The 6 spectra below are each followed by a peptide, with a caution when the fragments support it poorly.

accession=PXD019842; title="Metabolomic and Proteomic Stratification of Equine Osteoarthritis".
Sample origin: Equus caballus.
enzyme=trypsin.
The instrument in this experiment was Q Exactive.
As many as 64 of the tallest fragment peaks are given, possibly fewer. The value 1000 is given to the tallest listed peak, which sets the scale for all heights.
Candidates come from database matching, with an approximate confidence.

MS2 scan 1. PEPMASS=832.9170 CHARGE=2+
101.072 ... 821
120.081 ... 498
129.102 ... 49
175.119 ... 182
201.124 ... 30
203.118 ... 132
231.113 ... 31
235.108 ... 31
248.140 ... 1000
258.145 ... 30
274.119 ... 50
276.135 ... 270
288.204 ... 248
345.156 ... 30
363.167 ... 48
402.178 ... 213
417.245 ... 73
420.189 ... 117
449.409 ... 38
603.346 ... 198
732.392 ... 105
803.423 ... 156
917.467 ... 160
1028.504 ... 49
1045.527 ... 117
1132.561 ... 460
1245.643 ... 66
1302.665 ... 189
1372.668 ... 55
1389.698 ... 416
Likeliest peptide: [Carbamidomethyl]-AFSGLSQNAESVELR (0.60); else something else (0.40)
Assignments: 248.140 a(2), 101.072 a(1), 120.081 imm F, 1132.561 y(10), 1389.698 y(13), 276.135 b(2), 288.204 y(2), 402.178 b(4)-H2O, 603.346 y(5), 1302.665 y(12), 175.119 y(1), 917.467 y(8), 803.423 y(7), 420.189 b(4), 1045.527 y(9), 732.392 y(6), 417.245 y(3), 1245.643 y(11), 1372.668 y(13)-NH3, 1028.504 y(9)-NH3, 363.167 b(3), 235.108 int FS, 345.156 b(3)-H2O, 258.145 int SGL, 201.124 int LS

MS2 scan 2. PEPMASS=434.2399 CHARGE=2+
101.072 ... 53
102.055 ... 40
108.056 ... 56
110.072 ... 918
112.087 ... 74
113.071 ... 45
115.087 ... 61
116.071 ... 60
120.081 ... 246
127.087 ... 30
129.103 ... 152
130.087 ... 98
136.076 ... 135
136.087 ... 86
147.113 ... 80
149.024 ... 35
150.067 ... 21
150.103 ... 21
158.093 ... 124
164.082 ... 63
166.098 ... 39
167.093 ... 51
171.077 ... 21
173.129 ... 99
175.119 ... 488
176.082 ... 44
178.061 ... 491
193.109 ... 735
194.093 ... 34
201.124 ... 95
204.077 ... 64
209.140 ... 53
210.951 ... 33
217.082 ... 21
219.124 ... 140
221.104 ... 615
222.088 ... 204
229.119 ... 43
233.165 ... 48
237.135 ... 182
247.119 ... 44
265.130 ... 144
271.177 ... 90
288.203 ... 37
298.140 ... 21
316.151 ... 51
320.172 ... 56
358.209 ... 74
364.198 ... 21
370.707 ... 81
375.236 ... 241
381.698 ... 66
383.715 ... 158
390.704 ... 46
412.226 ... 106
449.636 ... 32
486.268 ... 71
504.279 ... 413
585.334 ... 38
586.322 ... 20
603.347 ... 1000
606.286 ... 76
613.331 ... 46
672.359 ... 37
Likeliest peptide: [Delta:H(2)C(2)]-THVESLR (0.85); else something else (0.15)
Precursor error: +4.9 ppm | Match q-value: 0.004
Assignments: 603.347 y(5), 110.072 imm H, 175.119 y(1), 504.279 y(4), 375.236 y(3), 237.135 a(2), 265.130 b(2), 158.093 y(1)-NH3, 173.129 int SL-CO, 201.124 int SL, 271.177 y(2)-NH3, 370.707 y(6)++, 358.209 y(3)-NH3, 112.087 imm R-NH3, 486.268 y(4)-H2O, 316.151 int VES, 229.119 int VE, 102.055 imm E, 585.334 y(5)-H2O, 288.203 y(2), 217.082 int ES, 298.140 int VES-H2O, 364.198 b(3), 586.322 y(5)-NH3

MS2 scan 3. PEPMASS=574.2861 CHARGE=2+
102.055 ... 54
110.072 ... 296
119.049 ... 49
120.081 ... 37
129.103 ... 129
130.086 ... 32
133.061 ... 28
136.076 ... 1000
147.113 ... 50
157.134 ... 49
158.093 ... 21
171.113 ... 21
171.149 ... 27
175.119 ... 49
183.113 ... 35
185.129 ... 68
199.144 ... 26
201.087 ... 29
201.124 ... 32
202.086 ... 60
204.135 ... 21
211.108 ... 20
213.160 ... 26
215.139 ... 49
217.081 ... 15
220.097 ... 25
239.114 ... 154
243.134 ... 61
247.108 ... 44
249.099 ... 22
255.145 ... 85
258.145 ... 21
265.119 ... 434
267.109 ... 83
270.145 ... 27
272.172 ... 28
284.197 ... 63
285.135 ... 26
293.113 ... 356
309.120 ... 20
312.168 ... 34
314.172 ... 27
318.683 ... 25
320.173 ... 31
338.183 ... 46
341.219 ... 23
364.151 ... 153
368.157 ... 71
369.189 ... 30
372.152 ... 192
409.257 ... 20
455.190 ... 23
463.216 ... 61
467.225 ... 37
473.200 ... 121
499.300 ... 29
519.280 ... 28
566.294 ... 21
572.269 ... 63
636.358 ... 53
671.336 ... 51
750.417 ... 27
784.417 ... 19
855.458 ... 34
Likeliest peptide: YEALVVTHES (0.99)
Precursor error: +1.7 ppm | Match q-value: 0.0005
Assignments: 136.076 imm Y, 265.119 a(2), 293.113 b(2), 110.072 imm H, 372.152 y(3), 239.114 int TH, 364.151 b(3), 473.200 y(4), 267.109 int HE, 368.157 int THE, 185.129 int AL, 284.197 int ALV, 572.269 y(5), 102.055 imm E, 671.336 y(6), 157.134 int AL-CO, 338.183 int VTH, 467.225 int VTHE, 183.113 int VT-H2O, 855.458 y(8), 201.124 int VT, 320.173 int VTH-H2O, 201.087 int EA, 171.149 int VV-CO, 314.172 int EAL, 213.160 int LV, 199.144 int VV, 455.190 y(4)-H2O, 249.099 int HE-H2O, 784.417 y(7), 217.081 y(2)-H2O

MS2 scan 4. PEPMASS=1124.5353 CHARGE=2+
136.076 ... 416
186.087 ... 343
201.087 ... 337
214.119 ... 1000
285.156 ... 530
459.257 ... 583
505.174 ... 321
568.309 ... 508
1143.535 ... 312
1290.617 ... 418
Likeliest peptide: VNAEGSVDSVFSQVC[Carbamidomethyl]THLDAL (0.90)
Precursor error: +3.7 ppm | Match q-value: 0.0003
Assignments: 214.119 b(2), 285.156 b(3), 568.309 y(5), 1290.617 y(11), 186.087 int NA, 201.087 int AE

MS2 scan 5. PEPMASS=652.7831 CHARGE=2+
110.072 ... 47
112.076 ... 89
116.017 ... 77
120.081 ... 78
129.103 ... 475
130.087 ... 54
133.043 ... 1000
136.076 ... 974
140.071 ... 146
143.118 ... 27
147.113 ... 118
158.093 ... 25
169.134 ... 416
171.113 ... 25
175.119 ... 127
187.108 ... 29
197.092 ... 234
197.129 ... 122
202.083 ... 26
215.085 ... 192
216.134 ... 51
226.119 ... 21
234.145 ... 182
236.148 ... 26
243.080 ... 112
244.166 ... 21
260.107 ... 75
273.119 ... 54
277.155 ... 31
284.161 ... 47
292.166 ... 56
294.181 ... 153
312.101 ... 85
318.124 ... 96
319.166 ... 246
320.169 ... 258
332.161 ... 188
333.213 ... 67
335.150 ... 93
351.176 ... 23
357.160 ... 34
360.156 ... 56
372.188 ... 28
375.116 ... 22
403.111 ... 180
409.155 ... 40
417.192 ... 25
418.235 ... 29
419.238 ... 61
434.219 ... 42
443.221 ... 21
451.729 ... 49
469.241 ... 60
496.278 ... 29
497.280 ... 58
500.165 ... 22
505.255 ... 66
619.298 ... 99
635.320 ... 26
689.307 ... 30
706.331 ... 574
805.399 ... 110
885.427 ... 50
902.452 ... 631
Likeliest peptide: C[Pyro-carbamidomethyl]VC[Carbamidomethyl]PVSNAVC[Carbamidomethyl]R (0.75); else something else (0.25)
Assignments: 133.043 imm C(cam), 902.452 y(8), 706.331 y(6), 215.085 a(2), 403.111 b(3), 175.119 y(1), 243.080 b(2), 805.399 y(7), 619.298 y(5), 318.124 y(2)-NH3, 335.150 y(2), 116.017 a(1), 505.255 y(4), 469.241 int PVSNA, 273.119 int SNA, 885.427 y(8)-NH3, 451.729 y(8)++, 284.161 int PVS, 434.219 y(3), 357.160 int VC[Carbamidomethyl]P, 689.307 y(6)-NH3, 372.188 int VSNA, 417.192 y(3)-NH3, 158.093 y(1)-NH3, 500.165 b(4), 375.116 a(3), 443.221 y(8)-NH3++

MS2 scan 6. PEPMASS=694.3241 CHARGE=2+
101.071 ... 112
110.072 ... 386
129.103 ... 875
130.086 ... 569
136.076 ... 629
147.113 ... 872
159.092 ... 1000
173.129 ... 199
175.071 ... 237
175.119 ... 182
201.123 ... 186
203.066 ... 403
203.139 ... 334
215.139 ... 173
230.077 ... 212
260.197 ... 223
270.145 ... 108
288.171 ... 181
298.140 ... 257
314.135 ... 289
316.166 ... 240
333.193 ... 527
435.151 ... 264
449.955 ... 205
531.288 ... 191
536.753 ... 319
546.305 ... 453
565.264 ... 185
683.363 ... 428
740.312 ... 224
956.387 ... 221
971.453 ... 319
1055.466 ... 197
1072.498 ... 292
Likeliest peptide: N[Deamidated]SLTC[Carbamidomethyl]QHGGVWK (0.98)
Precursor error: -1.0 ppm | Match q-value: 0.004
Assignments: 159.092 imm W, 129.103 y(1)-H2O, 147.113 y(1), 130.086 y(1)-NH3, 333.193 y(2), 546.305 y(5), 683.363 y(6), 203.066 b(2), 110.072 imm H, 971.453 y(8), 536.753 y(9)++, 1072.498 y(9), 298.140 b(3)-H2O, 316.166 y(2)-NH3, 175.071 a(2), 956.387 b(9), 173.129 int SL-CO, 1055.466 b(10), 201.123 int SL, 215.139 int LT, 101.071 imm Q